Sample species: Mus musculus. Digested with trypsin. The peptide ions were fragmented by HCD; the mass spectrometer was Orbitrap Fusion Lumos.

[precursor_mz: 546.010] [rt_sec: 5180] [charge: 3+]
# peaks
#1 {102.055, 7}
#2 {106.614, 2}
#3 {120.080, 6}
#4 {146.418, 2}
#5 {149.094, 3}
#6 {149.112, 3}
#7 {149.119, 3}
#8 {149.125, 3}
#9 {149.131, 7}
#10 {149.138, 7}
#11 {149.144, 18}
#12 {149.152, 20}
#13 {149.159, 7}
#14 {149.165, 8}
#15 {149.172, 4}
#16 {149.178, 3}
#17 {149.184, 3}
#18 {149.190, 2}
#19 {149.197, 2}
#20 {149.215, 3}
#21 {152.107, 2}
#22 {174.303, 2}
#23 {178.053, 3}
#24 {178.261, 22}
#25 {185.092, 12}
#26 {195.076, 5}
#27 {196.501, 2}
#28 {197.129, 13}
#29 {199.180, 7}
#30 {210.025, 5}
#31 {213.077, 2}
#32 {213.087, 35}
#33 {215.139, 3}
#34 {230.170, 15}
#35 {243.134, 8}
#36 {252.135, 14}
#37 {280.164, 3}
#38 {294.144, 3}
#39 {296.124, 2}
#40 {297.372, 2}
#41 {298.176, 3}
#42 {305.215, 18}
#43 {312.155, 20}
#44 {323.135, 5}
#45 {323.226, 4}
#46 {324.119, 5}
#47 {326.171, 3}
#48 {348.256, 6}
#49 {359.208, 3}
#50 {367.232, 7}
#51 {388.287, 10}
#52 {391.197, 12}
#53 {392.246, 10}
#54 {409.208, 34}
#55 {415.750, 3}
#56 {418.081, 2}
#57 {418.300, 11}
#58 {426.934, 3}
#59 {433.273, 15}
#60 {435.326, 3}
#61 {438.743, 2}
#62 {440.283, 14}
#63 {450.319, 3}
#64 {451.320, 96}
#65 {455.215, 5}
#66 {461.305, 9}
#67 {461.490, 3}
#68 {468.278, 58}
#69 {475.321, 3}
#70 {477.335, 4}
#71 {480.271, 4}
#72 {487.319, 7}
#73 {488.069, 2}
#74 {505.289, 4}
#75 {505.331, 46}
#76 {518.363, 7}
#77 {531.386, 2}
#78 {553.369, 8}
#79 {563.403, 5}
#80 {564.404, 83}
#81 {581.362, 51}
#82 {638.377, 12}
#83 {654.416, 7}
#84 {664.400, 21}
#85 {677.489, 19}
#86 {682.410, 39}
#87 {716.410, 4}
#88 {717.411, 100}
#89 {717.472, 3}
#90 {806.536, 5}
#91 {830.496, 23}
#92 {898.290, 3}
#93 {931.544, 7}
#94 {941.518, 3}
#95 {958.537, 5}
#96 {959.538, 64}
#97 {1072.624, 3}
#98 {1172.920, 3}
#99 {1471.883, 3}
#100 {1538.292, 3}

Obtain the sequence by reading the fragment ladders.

The precursor's neutral mass is 1635.008 Da, given m/z 546.010 and charge 3+.

With water plus a proton (19.018) as the starting point, the y ladder from the C-terminus reads:
y1 451.320: +432.302 = K(+304.21)
y2 564.404: +113.084 = L/I
y3 677.489: +113.085 = L/I
y4 806.536: +129.047 = E
Mass difference, last y ion to MH+: 829.48 = residues not identified by this step

From a start of one proton (1.007), the b ions read from the N-terminal end:
b1 392.246: +391.239 = S with the terminal +304.21
b2 505.331: +113.085 = L/I
b4 717.411: +212.080 = possibly D + P (order not shown)
b5 830.496: +113.085 = L/I
b6 959.538: +129.042 = E
b7 1072.624: +113.086 = L/I
Last b ion to whole peptide (MH+, less water): 545.38 = possibly K(+304.21) + L/I (order not shown)

That gives [+304.2071]-SL[212.080 Da]LELLK[+304.2071]; these steps do not settle the rest. Leu and Ile weigh the same, so both are written L.

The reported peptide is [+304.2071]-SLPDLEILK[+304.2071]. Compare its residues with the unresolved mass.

212.080 Da is PD, whose residues add up to 212.080.
Calculated mass 1635.010 Da; observed 1635.008 Da.

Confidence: confident
What each peak is: 451.320 = y1 +K[+304.2071] | 564.404 = y2 +L | 677.489 = y3 +I | 806.536 = y4 +E | 392.246 = b1 +[+304.2071]-S | 505.331 = b2 +L | 717.411 = b4 +PD | 830.496 = b5 +L | 959.538 = b6 +E | 1072.624 = b7 +I | 487.319 = b2-H2O | 477.335 = a2 | 931.544 = a6 | 326.171 = int(LPD) | 455.215 = int(PDLE) | 102.055 = imm(E) | 305.215 = tag ion